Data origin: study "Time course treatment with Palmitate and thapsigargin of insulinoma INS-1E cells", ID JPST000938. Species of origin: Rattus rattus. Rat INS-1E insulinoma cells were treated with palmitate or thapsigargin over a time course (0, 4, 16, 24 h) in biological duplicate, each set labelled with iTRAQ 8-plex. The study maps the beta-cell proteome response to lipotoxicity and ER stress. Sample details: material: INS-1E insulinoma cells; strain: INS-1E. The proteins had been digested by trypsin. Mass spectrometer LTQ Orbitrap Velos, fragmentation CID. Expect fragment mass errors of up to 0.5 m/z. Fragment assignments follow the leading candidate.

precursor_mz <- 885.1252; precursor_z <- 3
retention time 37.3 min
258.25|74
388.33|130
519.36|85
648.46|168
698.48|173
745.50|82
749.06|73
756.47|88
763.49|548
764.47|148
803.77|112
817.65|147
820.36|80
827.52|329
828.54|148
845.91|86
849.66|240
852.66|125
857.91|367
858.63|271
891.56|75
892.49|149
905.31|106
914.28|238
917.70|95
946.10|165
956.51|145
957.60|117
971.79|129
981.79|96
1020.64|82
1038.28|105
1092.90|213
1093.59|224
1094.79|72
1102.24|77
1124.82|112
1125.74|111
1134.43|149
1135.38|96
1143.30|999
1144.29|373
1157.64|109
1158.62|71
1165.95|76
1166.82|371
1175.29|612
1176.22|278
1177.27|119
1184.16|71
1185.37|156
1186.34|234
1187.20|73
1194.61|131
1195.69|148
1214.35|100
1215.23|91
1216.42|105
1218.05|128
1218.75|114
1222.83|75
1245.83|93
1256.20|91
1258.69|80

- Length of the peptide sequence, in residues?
  A total of 17 residues.

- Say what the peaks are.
  820.36: y_6; 891.56: y_7 +A; 1020.64: y_8 +E; 1157.64: y_9 +H; 1258.69: y_10 +T; 845.91: y_11++ +K[iTRAQ8plex]; 946.10: y_13++ +EA; 1124.82: y_16++ +LED; 519.36: b_2 +[iTRAQ8plex]-TL; 648.46: b_3 +E; 763.49: b_4 +D; 892.49: b_5 +E; 698.48: b_7++ +AK[iTRAQ8plex]; 749.06: b_8++ +T; 817.65: b_9++ +H; 917.70: b_11++ +EA; 981.79: b_12++ +Q; 1038.28: b_13++ +I; 1102.24: b_14++ +Q; 1166.82: b_15++ +E; 827.52: b_16+++ +M[Oxidation]; 745.50: b_4-H2O; 764.47: b_4 M+1; 1158.62: y_9 M+1

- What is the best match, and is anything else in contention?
  [iTRAQ8plex]-TLEDEAK[iTRAQ8plex]THEAQIQEM[Oxidation]R
Estimated confidence: very high, 99%
Alternative assignments: none in contention

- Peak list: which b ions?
  b2, b3, b4, b5, b7, b8, b9, b11, b12, b13, b14, b15 and b16.

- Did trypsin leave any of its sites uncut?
  Cleavage was missed after K7, for a total of 1.

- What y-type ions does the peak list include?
  y6, y7, y8, y9, y10, y11, y13 and y16.